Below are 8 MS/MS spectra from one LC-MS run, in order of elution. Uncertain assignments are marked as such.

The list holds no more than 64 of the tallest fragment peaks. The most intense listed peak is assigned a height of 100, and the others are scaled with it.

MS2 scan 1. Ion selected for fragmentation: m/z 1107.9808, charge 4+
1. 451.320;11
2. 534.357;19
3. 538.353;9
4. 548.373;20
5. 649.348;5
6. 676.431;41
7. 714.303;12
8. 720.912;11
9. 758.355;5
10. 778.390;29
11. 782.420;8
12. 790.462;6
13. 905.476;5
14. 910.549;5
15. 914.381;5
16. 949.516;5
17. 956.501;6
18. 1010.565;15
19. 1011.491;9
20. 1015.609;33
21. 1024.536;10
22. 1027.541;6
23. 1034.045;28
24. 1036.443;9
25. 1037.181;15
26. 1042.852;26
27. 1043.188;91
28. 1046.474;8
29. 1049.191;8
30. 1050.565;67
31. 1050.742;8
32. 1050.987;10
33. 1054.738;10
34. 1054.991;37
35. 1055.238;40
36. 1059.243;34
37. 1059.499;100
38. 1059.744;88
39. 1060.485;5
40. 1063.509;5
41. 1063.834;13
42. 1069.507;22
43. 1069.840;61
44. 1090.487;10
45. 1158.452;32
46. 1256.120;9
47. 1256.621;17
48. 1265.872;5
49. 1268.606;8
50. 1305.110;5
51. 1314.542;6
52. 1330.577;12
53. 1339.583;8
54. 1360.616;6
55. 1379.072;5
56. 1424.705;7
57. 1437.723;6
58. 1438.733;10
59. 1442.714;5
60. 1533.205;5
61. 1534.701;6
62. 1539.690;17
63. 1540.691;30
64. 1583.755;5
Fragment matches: no assignments
Candidates, best first: unknown

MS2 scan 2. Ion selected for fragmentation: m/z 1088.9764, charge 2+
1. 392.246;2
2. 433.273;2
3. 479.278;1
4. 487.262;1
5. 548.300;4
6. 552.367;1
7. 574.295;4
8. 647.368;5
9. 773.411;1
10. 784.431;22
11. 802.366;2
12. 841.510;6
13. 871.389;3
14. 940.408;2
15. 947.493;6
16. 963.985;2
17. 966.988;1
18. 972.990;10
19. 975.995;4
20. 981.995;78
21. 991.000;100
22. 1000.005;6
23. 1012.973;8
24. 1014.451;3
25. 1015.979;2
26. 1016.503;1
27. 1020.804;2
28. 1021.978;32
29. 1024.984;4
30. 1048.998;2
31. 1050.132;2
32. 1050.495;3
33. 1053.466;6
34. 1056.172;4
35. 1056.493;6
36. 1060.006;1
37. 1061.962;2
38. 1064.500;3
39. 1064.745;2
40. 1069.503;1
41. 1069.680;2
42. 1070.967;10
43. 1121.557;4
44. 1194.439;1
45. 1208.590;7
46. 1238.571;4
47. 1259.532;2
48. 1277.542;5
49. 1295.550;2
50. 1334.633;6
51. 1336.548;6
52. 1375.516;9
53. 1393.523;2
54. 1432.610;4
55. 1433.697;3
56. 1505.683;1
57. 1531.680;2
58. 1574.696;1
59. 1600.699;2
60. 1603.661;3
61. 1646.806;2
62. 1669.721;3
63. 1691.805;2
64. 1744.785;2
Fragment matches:
487.262	y5+
574.295	y6+ +S
784.431	y8+ +PI
947.493	y9+ +Y
1121.557	y11+ +SS
1208.590	y12+ +S
1432.610	y14+ +GS(ph)
1531.680	y15+ +V
392.246	b1+ +(tmtpro)-S
479.278	b2+ +S
802.366	b5+ +S(ph)VG
1393.523	b10+
1603.661	b12+ +PI
1334.633	y14-H3PO4+
1433.697	y15-H3PO4+
1600.699	y16-H3PO4+
548.300	b3-H3PO4+
647.368	b4-H3PO4+
871.389	b6-H3PO4+
1295.550	b10-H3PO4+
1375.516	b10-H2O+
1505.683	b12-H3PO4+
Candidates, best first:
1. (tmtpro)-SSS(ph)VGS(ph)SSSYPISSAGPR | 95%
Molecular formula: C78[13C]7H140N22[15N]2O38P2
Error: -1.3 ppm
Bonds covered: 11 of 17
From protein: Plectin (Plec, Q9QXS1)

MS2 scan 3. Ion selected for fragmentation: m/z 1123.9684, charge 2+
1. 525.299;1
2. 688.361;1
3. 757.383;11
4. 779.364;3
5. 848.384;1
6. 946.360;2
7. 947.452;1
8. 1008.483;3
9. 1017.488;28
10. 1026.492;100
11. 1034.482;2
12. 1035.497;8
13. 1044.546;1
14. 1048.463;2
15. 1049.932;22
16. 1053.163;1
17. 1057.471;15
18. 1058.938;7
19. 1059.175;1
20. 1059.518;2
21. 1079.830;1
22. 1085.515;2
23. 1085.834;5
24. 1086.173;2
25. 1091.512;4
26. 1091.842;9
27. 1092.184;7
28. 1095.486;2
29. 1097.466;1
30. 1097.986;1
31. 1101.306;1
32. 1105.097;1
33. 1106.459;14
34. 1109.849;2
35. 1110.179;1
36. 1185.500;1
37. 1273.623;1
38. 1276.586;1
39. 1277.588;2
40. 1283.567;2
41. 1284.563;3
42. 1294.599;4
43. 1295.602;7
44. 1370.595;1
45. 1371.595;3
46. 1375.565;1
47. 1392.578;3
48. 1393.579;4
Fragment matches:
779.364	y9+
946.360	y10+ +S(ph)
1392.578	y14+
525.299	b2+ +(tmtpro)-GY
688.361	b3+ +Y
848.384	y10-H3PO4+
947.452	y11-H3PO4+
1034.482	y12-H3PO4+
1294.599	y14-H3PO4+
757.383	b4-H3PO4+
1097.466	b6-H2O+
1283.567	b8-H2O+
1370.595	b9-H3PO4+
1393.579	y14+ M+1
Candidates, best first:
1. (tmtpro)-GYYS(ph)PYSVS(ph)GSGSTAGSR | 75%

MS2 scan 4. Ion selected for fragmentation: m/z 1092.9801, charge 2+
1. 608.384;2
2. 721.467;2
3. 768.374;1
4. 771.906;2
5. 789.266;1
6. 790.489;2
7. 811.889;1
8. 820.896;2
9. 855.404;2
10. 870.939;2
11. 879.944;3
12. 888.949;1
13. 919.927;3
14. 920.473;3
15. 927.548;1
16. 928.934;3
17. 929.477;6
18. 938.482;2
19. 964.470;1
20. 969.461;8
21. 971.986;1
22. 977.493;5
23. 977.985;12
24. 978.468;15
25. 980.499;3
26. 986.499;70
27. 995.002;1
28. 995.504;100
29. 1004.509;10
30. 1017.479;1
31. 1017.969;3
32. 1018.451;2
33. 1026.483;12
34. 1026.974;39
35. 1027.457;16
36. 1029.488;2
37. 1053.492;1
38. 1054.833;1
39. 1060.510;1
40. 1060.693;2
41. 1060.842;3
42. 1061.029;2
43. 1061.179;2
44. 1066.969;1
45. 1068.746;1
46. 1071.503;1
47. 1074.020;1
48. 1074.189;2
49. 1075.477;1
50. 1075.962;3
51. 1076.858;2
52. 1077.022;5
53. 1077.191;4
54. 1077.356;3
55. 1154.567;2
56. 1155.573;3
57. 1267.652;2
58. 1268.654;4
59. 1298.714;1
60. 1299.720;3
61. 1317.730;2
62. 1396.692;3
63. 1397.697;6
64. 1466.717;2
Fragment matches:
789.266	y7+
608.384	b2+ +(tmtpro)-FR
721.467	b3+ +I
1154.567	b6+ +S(ph)HE
1267.652	b7+ +L
1396.692	b8+ +E
790.489	b4-H3PO4+
927.548	b5-H3PO4+
1298.714	b8-H3PO4+
1155.573	b6+ M+1
Candidates, best first:
1. (tmtpro)-FRIS(ph)HELESSSS(ph)EVN | 30%
2. (tmtpro)-FRIS(ph)HELESSS(ph)SEVN | 20%
3. (tmtpro)-FRIS(ph)HELESS(ph)SSEVN | 20%
4. (tmtpro)-FRIS(ph)HELES(ph)SSSEVN | 15%
From protein: Osteopontin (Spp1, P10923)

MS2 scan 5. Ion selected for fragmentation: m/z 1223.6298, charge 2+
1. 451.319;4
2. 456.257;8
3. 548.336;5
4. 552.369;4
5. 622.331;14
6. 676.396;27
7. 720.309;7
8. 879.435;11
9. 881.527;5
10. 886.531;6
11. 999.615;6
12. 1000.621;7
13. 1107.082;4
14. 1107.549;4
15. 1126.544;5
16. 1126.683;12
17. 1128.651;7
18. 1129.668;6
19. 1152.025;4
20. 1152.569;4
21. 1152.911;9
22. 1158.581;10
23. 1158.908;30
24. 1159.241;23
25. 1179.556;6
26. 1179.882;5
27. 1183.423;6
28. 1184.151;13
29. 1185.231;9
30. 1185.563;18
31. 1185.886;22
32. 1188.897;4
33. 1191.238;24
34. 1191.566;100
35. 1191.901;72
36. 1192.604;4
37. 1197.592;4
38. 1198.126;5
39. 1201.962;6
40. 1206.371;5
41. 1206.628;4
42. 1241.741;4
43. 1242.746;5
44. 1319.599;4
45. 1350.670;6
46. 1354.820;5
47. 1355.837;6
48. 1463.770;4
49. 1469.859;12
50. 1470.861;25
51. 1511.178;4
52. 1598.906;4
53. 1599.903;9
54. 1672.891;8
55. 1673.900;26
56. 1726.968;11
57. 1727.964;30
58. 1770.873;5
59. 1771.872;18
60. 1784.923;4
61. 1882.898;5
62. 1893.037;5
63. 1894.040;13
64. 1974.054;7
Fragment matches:
456.257	y4+
720.309	y6+ +PS(ph)
1770.873	y15+
548.336	b3+ +(tmtpro)-ATA
676.396	b4+ +Q
886.531	b6+ +PI
999.615	b7+ +I
1128.651	b8+ +E
1241.741	b9+ +I
1354.820	b10+ +L
1469.859	b11+ +D
1598.906	b12+ +E
1726.968	b13+ +Q
622.331	y6-H3PO4+
879.435	y8-H3PO4+
1107.549	y10-H3PO4+
1672.891	y15-H3PO4+
1893.037	b15-H3PO4+
1000.621	b7+ M+1
1242.746	b9+ M+1
Candidates, best first:
1. (tmtpro)-ATAQPIIEILDEQPS(ph)PSPR | 95%
Molecular formula: C98[13C]7H174N25[15N]2O37P
Error: -1.1 ppm
Bonds covered: 11 of 18
From protein: Sp110 nuclear body protein (Sp110, Q8BVK9)

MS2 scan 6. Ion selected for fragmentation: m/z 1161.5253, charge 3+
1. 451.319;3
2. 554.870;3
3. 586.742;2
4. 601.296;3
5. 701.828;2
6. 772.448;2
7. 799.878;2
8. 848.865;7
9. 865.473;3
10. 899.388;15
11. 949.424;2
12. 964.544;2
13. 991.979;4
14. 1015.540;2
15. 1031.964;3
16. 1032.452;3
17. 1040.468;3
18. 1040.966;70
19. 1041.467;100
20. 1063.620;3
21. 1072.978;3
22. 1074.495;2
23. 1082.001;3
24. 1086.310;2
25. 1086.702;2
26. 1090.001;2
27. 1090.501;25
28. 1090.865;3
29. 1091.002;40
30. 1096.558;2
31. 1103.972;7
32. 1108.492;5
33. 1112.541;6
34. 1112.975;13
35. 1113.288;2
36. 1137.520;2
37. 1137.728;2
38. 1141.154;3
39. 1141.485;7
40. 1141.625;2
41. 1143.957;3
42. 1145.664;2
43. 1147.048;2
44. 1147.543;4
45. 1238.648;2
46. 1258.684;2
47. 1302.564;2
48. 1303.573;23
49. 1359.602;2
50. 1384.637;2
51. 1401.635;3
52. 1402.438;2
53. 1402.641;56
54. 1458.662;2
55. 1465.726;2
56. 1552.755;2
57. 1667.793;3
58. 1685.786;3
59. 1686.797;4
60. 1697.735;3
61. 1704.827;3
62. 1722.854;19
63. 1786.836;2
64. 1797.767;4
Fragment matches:
451.319	y1+ +K(tmtpro)
772.448	y4+ +SFS
848.865	y12++
1797.767	y13+ +T
899.388	y13++
1040.966	y16++ +PSV
1090.501	y17++ +V
1147.048	y18++ +I
1303.573	b10+
1402.641	b11+ +V
1685.786	b14+ +PSV
1786.836	b15+ +T
799.878	y12-H3PO4++
991.979	y16-H3PO4++
1031.964	y16-H2O++
1032.452	y16-NH3++
1384.637	b11-H2O+
1667.793	b14-H2O+
1041.467	y16++ M+1
1091.002	y17++ M+1
1147.543	y18++ M+1
1686.797	b14+ M+1
Candidates, best first:
1. (tmtpro)-DSAS(ph)DTASAIVPSVTPSVDS(ph)DDESFSK(tmtpro) | 20%
2. (tmtpro)-DS(ph)ASDTASAIVPSVTPSVDS(ph)DDESFSK(tmtpro) | 15%
3. (tmtpro)-DSAS(ph)DTASAIVPSVTPS(ph)VDSDDESFSK(tmtpro) | 5%
4. (tmtpro)-DSASDTAS(ph)AIVPSVTPSVDS(ph)DDESFSK(tmtpro) | 5%

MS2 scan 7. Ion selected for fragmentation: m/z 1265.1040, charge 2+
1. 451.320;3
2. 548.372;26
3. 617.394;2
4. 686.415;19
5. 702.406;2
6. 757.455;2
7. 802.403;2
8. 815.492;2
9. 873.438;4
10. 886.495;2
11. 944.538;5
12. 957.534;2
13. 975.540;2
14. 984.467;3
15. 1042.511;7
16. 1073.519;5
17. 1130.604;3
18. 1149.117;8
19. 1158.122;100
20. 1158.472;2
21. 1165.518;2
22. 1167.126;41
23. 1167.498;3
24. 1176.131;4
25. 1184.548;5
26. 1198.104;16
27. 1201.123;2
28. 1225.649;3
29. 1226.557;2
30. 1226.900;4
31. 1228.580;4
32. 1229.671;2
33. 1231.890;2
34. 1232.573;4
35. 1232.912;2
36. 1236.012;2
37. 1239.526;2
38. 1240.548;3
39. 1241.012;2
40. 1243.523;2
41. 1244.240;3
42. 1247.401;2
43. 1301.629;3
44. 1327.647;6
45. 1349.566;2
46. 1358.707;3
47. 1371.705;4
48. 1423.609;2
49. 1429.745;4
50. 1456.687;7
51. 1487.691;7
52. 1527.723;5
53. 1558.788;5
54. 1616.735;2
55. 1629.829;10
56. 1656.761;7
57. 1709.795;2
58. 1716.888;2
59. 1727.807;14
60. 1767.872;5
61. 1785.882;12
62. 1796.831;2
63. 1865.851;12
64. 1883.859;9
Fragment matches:
451.320	y1+ +K(tmtpro)
548.372	y2+ +P
802.403	y4+ +SS(ph)
873.438	y5+ +A
1073.519	y7+ +AE
1301.629	y9+ +VE
1487.691	y11+ +GE
1616.735	y12+ +E
1042.511	b7+
1228.580	b9+ +GE
1327.647	b10+ +V
1456.687	b11+ +E
1527.723	b12+ +A
1656.761	b13+ +E
1727.807	b14+ +A
617.394	y3-H3PO4+
984.467	y6-H2O+
975.540	y7-H3PO4+
1184.548	y8-H2O+
702.406	b5-H3PO4+
815.492	b6-H3PO4+
944.538	b7-H3PO4+
1130.604	b9-H3PO4+
1229.671	b10-H3PO4+
1358.707	b11-H3PO4+
1429.745	b12-H3PO4+
1558.788	b13-H3PO4+
1629.829	b14-H3PO4+
1709.795	b14-H2O+
1796.831	b15-H2O+
1883.859	b16-H3PO4+
Candidates, best first:
1. (tmtpro)-ASLGS(ph)LEGEVEAEASS(ph)PK(tmtpro) | 60%
2. (tmtpro)-AS(ph)LGSLEGEVEAEASS(ph)PK(tmtpro) | 25%
3. (tmtpro)-ASLGS(ph)LEGEVEAEAS(ph)SPK(tmtpro) | 10%
From protein: AHNAK nucleoprotein (Ahnak, E9Q616)

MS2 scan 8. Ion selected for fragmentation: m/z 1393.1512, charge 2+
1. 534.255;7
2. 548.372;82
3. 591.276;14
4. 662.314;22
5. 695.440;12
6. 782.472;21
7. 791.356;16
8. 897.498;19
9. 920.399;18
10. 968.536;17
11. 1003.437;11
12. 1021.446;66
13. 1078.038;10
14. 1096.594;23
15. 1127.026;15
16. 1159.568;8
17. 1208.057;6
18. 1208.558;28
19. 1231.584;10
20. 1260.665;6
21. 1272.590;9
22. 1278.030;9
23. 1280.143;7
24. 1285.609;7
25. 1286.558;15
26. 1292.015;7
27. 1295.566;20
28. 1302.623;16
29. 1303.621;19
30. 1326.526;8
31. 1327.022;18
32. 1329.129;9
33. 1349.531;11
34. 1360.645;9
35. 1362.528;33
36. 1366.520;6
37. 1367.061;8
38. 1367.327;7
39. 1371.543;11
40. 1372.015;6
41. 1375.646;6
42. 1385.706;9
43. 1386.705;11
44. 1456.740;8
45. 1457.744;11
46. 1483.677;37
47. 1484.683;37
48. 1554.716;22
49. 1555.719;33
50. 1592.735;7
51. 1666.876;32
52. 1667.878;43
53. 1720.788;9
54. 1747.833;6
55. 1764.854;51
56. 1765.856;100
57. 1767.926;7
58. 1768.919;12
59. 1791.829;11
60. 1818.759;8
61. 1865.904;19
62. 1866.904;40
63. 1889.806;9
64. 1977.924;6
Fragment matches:
548.372	y2+ +PK(tmtpro)
695.440	y3+ +F
782.472	y4+ +S
897.498	y5+ +D
968.536	y6+ +A
1096.594	y8+ +GA
1483.677	y11+ +GS(ph)Y
1554.716	y12+ +A
1764.854	y14+ +PL
1865.904	y15+ +T
1208.057	y20++
534.255	b4+
591.276	b5+ +G
662.314	b6+ +A
791.356	b7+ +E
920.399	b8+ +E
1021.446	b9+ +T
1231.584	b11+ +PL
1302.623	b12+ +A
1385.706	y11-H3PO4+
1456.740	y12-H3PO4+
1666.876	y14-H3PO4+
1747.833	y14-NH3+
1767.926	y15-H3PO4+
1977.924	y16-NH3+
1003.437	b9-H2O+
1303.621	b12+ M+1
1386.705	y11-H3PO4+ M+1
1457.744	y12-H3PO4+ M+1
1484.683	y11+ M+1
1555.719	y12+ M+1
1667.878	y14-H3PO4+ M+1
1765.856	y14+ M+1
1768.919	y15-H3PO4+ M+1
1866.904	y15+ M+1
Candidates, best first:
1. (ac)-SLQYGAEETPLAGS(ph)YGAADSFPK(tmtpro) | 99%
Molecular formula: C115[13C]7H183N26[15N]2O44P
Error: +0.8 ppm
Bonds covered: 15 of 22
From protein: Ras-related GTP-binding protein C (Rragc, Q99K70)

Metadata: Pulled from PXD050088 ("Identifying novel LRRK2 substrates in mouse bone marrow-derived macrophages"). Source species: Mus musculus. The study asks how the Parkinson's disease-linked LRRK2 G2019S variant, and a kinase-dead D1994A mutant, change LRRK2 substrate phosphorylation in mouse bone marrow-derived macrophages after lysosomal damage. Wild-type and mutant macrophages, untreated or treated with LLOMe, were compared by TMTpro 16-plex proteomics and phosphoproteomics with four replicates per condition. Protein digestion was performed with trypsin. Fragment spectra were generated by CID and measured on Orbitrap Eclipse.